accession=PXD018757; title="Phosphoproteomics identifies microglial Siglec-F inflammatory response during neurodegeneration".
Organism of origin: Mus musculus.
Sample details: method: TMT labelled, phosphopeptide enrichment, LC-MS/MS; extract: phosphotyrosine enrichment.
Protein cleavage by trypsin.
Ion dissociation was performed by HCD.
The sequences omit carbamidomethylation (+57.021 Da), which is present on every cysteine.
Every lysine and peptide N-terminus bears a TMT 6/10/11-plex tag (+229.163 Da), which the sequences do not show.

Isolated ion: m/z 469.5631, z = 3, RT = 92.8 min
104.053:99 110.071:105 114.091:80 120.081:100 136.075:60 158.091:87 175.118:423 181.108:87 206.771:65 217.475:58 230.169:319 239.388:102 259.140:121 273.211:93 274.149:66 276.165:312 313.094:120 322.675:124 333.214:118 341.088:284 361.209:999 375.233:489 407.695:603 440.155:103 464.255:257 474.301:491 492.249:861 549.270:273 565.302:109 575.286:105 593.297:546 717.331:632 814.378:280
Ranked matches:
#1 MMTPY[+79.9663]VVTR	0.99
PTMs: phosphorylation on Y5
Chemical formula: C56[13C]4H101N13[15N]O18PS2
Precursor mass error: -1.9 ppm
Share of listed intensity explained: 87%
Backbone bonds with an ion: 8 of 8
Residues the ladder does not order: none
Peak labels:
* 104.053 = immonium M
* 136.075 = immonium Y
* 158.091 = y1-17
* 175.118 = y1
* 230.169 = cleaved tag
* 259.140 = y2-17
* 276.165 = y2
* 313.094 = int. PY[+79.9663]-28
* 333.214 = a1
* 341.088 = int. PY[+79.9663]
* 361.209 = b1
* 375.233 = y3
* 407.695 = y6(2+)
* 440.155 = int. PY[+79.9663]V
* 464.255 = a2
* 474.301 = y4
* 492.249 = b2
* 565.302 = a3
* 575.286 = b3-18
* 593.297 = b3
* 717.331 = y5
* 814.378 = y6